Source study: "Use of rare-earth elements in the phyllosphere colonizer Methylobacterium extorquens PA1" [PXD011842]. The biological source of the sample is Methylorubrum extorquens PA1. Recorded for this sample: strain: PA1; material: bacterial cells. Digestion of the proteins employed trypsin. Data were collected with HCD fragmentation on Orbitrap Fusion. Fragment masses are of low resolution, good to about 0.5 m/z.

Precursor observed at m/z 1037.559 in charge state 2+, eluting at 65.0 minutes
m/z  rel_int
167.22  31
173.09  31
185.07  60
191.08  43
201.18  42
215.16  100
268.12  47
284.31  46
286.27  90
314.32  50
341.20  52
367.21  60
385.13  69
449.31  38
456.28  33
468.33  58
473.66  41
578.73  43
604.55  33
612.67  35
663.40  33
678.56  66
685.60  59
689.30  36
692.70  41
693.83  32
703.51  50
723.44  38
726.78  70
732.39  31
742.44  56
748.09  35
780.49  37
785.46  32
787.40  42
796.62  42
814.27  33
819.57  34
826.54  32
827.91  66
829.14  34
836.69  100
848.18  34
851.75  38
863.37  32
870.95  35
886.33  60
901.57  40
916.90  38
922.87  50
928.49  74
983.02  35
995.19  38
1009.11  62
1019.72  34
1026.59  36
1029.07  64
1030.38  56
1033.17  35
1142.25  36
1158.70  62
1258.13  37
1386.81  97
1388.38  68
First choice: IAVTSTM[Oxidation]GPGVKVEPSTVLTA
Reliability: confident, 98%
Runners-up: none
Modifications: oxidation on M7
Chemical formula: C90H156N22O31S
Theoretical neutral mass: 2073.1028 Da
Matched intensity: 16%
Bonds covered: 7 of 20
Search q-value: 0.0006
Measured neutral mass: 2073.103 Da
Labelled peaks: 1386.81 = b(14), 385.13 = b(4), 1158.70 = b(12), 185.07 = b(2), 367.21 = b(4)-18, 1030.38 = b(11), 284.31 = b(3), 191.08 = y(2)